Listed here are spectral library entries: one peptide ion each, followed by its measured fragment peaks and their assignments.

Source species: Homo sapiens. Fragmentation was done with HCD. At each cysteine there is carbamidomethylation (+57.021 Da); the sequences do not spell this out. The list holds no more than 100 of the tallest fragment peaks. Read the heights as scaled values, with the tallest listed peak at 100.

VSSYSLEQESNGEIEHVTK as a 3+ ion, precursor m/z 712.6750
110.07	10.99 (imm. H)
115.09	18.16
129.07	9.19
129.10	17.29 (y1-H2O)
136.08	51.61 (imm. Y)
141.10	12.88
147.11	18.10 (y1)
159.11	100.00 (a2)
169.10	27.17 (b2-H2O)
173.13	19.36 (SL-CO internal)
175.12	12.61
186.12	29.44
187.11	80.62 (b2)
201.12	24.33 (SL internal)
214.12	19.79
223.11	54.54 (SY-CO internal)
238.12	12.95
240.10	22.61 (EQ-H2O internal)
243.13	13.18 (LE internal)
248.16	53.17 (y2)
251.10	31.08 (SY internal)
256.13	62.30 (b3-H2O)
258.11	29.64 (EQ internal)
274.14	8.47 (b3)
277.12	8.87
284.01	9.27
306.99	16.36
313.02	33.81
320.12	39.40 (SSY-H2O internal)
330.17	16.66 (SLE internal)
338.14	25.27 (SSY internal)
343.16	14.60
347.23	27.39 (y3)
389.15	10.18
391.20	10.25
407.16	15.55
409.21	10.64
419.19	10.27 (b4-H2O)
433.21	15.04
484.29	60.40 (y4)
502.23	14.62
520.24	10.39
557.28	10.31 (y10++)
562.25	14.53
587.26	13.10
603.31	15.99
612.79	10.82 (y11-H2O++)
613.33	50.34 (y5)
621.81	9.05 (y11++)
622.30	10.49
638.97	10.04
644.64	22.25
668.30	9.93
668.81	10.70
676.83	16.38 (y12-H2O++)
677.32	31.74 (y12-NH3++)
680.27	9.33
685.83	20.39 (y12++)
726.42	52.39 (y6)
732.34	10.35
732.84	24.13
741.35	32.67 (y13-H2O++)
750.35	41.87 (y13++)
798.38	10.83 (y14-NH3++)
806.89	30.44 (y14++)
833.39	10.40
841.41	11.69 (y15-H2O++)
841.91	18.68 (y15-NH3++)
850.41	78.12 (y15++)
855.47	14.83
864.43	15.10
866.40	10.85
906.38	8.72
912.48	67.38 (y8)
923.43	9.82 (y16-NH3++)
931.94	28.00 (y16++)
966.96	20.80
967.44	23.41
975.46	54.64 (y17++)
993.46	8.80
1001.46	14.44
1009.50	9.21 (y9-NH3)
1009.96	10.11 (y18-H2O++)
1010.47	20.63
1011.46	19.01
1018.50	8.68
1018.98	63.18 (y18++)
1026.52	37.33 (y9)
1082.50	15.38
1096.51	13.57
1113.55	83.89 (y10)
1147.53	9.54
1211.53	19.70
1224.57	13.92
1225.59	14.78
1242.60	51.12 (y11)
1353.62	27.20 (y12-NH3)
1370.66	31.05 (y12)
1481.70	8.56 (y13-H2O)
1499.70	26.42 (y13)
Posterior probability: 99%

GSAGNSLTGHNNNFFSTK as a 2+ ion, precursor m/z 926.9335
110.07	7.97 (imm. H)
120.08	37.35 (imm. F)
127.05	5.26 (b2-H2O)
128.70	4.98
129.10	54.54 (y1-H2O)
130.09	16.02 (y1-NH3)
147.11	39.72 (y1)
153.07	5.11
155.08	10.22
167.14	4.64
169.10	6.48
171.08	9.52
185.87	4.94
188.66	5.28
195.09	8.61 (GH internal)
197.06	6.04
198.09	10.33 (b3-H2O)
200.11	5.66
214.08	6.16
226.12	7.24
230.15	28.93 (y2-H2O)
240.13	10.19
248.16	47.97 (y2)
267.15	7.06
281.09	12.19
282.14	24.04
317.18	8.42 (y3-H2O)
327.16	7.84
335.19	100.00 (y3)
342.14	7.73
352.12	13.27
383.75	6.81
397.03	8.52
398.24	14.03
439.16	8.53
450.19	7.87
457.17	11.88 (b6-NH3)
464.25	11.46 (y4-H2O)
482.26	56.20 (y4)
482.32	7.21
492.23	6.76
524.25	8.50
541.66	7.39
552.24	9.80
562.72	9.05
570.25	7.45 (b7-NH3)
623.35	15.61
624.35	9.39
629.33	32.35 (y5)
630.34	10.14
669.29	8.65
854.40	9.08
857.42	17.50 (y7)
917.92	15.55 (precursor-H2O++)
971.46	68.16 (y8)
1092.53	9.92
1108.51	28.12 (y9)
1165.54	78.71 (y10)
1167.55	10.38
1226.54	9.06
1249.57	12.26 (y11-NH3)
1266.58	46.46 (y11)
1267.59	76.81
1354.59	11.13 (b14-NH3)
1379.67	15.22 (y12)
1687.62	10.33
Posterior probability: 98%

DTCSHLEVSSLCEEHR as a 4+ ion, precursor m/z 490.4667
102.06	29.93 (imm. E)
110.07	25.51 (imm. H)
112.09	3.52 (imm. R-NH3)
116.02	7.32
120.08	15.47
126.06	9.39
129.07	14.47
129.10	15.70
130.05	9.98
130.09	6.09
133.04	42.90 (imm. C(cam))
136.08	22.17
141.07	3.56
143.12	8.86
144.07	74.56
147.08	3.75
147.11	9.99
153.07	5.69
155.08	6.09
156.59	3.29 (y2++)
157.13	7.33
158.09	3.59 (y1-NH3)
159.08	8.54
159.11	3.66
171.08	16.53
173.09	7.33
173.13	20.31 (SL-CO internal)
175.12	41.87 (y1)
183.11	7.05 (SL-H2O internal)
185.13	3.75
187.07	5.85
187.15	14.75
189.09	70.31 (a2)
197.13	11.33
199.07	11.29 (b2-H2O)
201.12	17.68 (SL internal)
212.11	8.89 (y3-H2O++)
215.14	19.09 (LE-CO internal)
216.10	9.49
217.08	25.44 (b2)
225.10	13.28 (SH internal)
243.13	12.37 (LE internal)
270.15	3.42
272.17	12.55
276.63	3.41 (y4-H2O++)
290.08	3.53 (CE internal)
312.18	38.89 (y2)
338.18	5.95 (SHL internal)
345.23	7.29
356.65	6.71 (y5-H2O++)
357.14	12.45 (y5-NH3++)
365.65	42.02 (y5++)
367.12	5.84 (CSH-H2O internal)
369.22	7.80
385.13	8.03 (CSH internal)
401.22	6.32
407.18	3.62
422.19	17.29 (y6++)
426.25	17.94
441.22	27.59 (y3)
465.71	18.63 (y7++)
474.27	7.96
486.46	3.31
498.21	8.83 (CSHL internal)
499.23	6.96 (y12+++)
499.57	9.42
500.22	6.59 (y8-H2O++)
509.23	24.51 (y8++)
528.25	10.71 (y13+++)
537.34	7.21
552.26	7.43 (y4-H2O)
558.76	10.20 (y9++)
566.30	3.54
570.26	59.86 (y4)
575.59	8.19
581.59	16.16 (y14+++)
581.93	24.71 (y14+++ isotope)
583.19	5.96 (b5-H2O)
598.30	3.34
599.26	3.37
614.77	3.42 (y10-NH3++)
627.26	13.78
639.28	3.39
679.83	9.71 (y11++)
713.27	6.93 (y5-NH3)
726.33	19.02
728.31	6.90
730.30	100.00 (y5)
732.29	9.89
767.32	7.01
795.34	6.46
813.36	5.55
843.38	16.66 (y6)
844.36	8.49
864.36	6.25
882.39	13.94
883.38	3.49
900.38	3.31
930.42	16.59 (y7)
1017.45	12.27 (y8)
Posterior probability: 99%

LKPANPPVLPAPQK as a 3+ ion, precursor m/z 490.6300
110.07	5.99
115.09	2.69
120.08	6.20
126.05	9.89
129.10	65.23 (y1-H2O)
130.09	11.22 (y1-NH3)
136.08	3.89
141.10	23.78
147.11	20.94 (y1)
153.07	3.02
155.08	4.06
169.10	26.66
171.15	4.33
173.13	5.97
175.12	3.43
181.06	2.81
183.15	6.12
195.08	2.40
201.12	2.40
216.10	5.26
223.16	6.01
226.12	29.79
240.13	2.88
242.19	10.48 (b2)
251.15	13.96
257.06	54.98
260.20	3.67
261.11	4.05
270.66	22.63 (y5++)
275.17	4.51 (y2)
279.13	6.34
283.14	32.76 (PAN internal)
283.17	3.38
294.18	4.00 (PPV internal)
311.19	6.53 (b6++)
333.42	2.66
337.19	3.87
350.22	10.49
351.20	4.29 (b7-NH3++)
354.21	3.22 (y3-H2O)
357.25	30.98
359.71	10.26 (b7++)
372.22	83.50 (y3)
373.19	3.94
380.19	3.69 (PANP internal)
381.18	3.08
391.72	4.00
392.67	11.40
394.21	5.06 (PAPQ internal)
395.25	4.01
397.53	2.86
407.27	3.99 (PPVL internal)
409.25	3.38 (b8++)
418.72	4.67
419.24	3.37
422.19	11.43
422.24	9.74
422.69	23.02
425.26	3.94 (y8++)
428.28	18.84
434.71	3.24
440.73	15.65
443.26	18.79 (y4)
450.27	3.84
454.24	30.44
454.74	30.66
473.79	15.25 (y9++)
479.26	9.84
507.29	17.25 (b5-NH3)
524.32	12.85 (b5)
540.31	100.00 (y5)
548.28	13.09
559.33	5.89
570.36	11.41
606.33	11.03
614.37	3.27
614.85	3.92 (y12++)
630.35	3.26
631.32	5.37
634.82	3.54
653.40	15.42 (y6)
669.83	3.15
670.39	3.31 (y13-NH3++)
688.37	5.29
689.39	9.91
733.36	3.42
734.36	3.98
746.42	13.06
752.47	4.53 (y7)
754.39	4.90
761.35	5.42
763.33	6.40
780.42	4.49
800.47	12.74 (b8-NH3)
810.41	16.93
811.42	20.85
817.49	36.25 (b8)
849.52	6.39 (y8)
881.46	10.41
946.58	13.22 (y9)
Posterior probability: 99%